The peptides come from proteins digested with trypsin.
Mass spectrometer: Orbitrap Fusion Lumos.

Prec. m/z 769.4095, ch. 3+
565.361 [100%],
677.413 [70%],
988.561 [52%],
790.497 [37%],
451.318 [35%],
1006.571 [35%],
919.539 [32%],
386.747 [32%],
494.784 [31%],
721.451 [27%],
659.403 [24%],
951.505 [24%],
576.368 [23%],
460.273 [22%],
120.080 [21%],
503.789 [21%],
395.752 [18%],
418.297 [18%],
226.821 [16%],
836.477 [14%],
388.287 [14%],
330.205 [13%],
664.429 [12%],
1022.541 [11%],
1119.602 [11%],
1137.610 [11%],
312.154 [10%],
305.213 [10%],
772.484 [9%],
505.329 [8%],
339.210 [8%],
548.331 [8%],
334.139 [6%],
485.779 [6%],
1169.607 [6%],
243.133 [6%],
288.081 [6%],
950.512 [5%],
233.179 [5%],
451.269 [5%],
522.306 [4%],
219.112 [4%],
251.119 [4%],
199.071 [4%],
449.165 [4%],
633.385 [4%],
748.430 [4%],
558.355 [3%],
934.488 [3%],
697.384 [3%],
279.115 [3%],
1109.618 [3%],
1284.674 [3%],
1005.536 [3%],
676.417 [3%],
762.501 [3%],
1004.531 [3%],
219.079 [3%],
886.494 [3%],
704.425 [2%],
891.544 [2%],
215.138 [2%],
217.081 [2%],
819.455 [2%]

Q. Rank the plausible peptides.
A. [TMTpro]-LSATLESMFADDGVNK[TMTpro], firm, 99%

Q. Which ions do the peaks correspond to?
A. {"451.318": "y1", "565.361": "y2", "664.429": "y3", "721.451": "y4", "836.477": "y5", "951.505": "y6", "1022.541": "y7", "1169.607": "y8", "418.297": "b1", "505.329": "b2", "576.368": "b3", "677.413": "b4", "790.497": "b5", "919.539": "b6", "1006.571": "b7", "1137.610": "b8", "1284.674": "b9", "548.331": "y2-NH3", "704.425": "y4-NH3", "819.455": "y5-NH3", "1004.531": "y7-H2O", "558.355": "b3-H2O", "659.403": "b4-H2O", "772.484": "b5-H2O", "988.561": "b7-H2O", "1119.602": "b8-H2O", "762.501": "a5", "891.544": "a6", "1109.618": "a8", "199.071": "int. ES-H2O", "215.138": "int. TL", "217.081": "int. ES", "219.079": "int. SM", "219.112": "int. FA", "243.133": "int. LE", "251.119": "int. MF-CO", "279.115": "int. MF", "288.081": "int. DDG", "334.139": "int. FAD", "449.165": "int. FADD", "120.080": "immonium F", "305.213": "whole tag", "1005.536": "y7-H2O 13C"}

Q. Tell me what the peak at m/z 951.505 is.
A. Identity of m/z 951.505: y6 - the last 6 residues (DDGVNK), charge 1+.